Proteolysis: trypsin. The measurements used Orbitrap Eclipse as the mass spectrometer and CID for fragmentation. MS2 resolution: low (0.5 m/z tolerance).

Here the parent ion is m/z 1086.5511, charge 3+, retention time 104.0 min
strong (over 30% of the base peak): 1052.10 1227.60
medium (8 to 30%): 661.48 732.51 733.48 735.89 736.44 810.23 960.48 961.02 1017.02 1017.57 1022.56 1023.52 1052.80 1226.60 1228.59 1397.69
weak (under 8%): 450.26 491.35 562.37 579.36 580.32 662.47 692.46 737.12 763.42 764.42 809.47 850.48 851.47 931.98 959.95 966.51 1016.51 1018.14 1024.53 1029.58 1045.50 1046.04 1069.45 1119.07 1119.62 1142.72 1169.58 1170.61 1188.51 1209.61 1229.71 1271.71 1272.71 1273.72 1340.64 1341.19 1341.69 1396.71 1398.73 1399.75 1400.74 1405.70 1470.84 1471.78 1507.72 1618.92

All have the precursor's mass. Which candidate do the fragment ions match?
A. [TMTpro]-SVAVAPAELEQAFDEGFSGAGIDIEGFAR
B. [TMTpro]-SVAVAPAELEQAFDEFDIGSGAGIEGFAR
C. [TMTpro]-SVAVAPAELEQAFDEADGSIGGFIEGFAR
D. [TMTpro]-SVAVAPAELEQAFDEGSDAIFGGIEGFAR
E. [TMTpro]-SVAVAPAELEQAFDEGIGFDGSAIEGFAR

The peptide is [TMTpro]-SVAVAPAELEQAFDEGIGFDGSAIEGFAR (E). Matched b and y ions per candidate: 14 for A, 14 for B, 14 for C, 14 for D and 18 for E.

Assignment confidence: high, 99%
Peaks accounted for: 450.26: y4, 491.35: b2, 562.37: b3, 579.36: y5, 580.32: y5 iso1, 661.48: b4, 662.47: b4 iso1, 692.46: y6, 732.51: b5, 733.48: b5 iso1, 735.89: b12²⁺, 850.48: y8, 960.48: b16²⁺, 1017.02: b17²⁺, 1022.56: y10, 1029.58: b8, 1142.72: b9, 1169.58: y11, 1170.61: y22-H2O²⁺, 1209.61: y12-NH3, 1226.60: y12, 1271.71: b10, 1396.71: y14, 1399.75: b11, 1470.84: b12, 1507.72: y15-H2O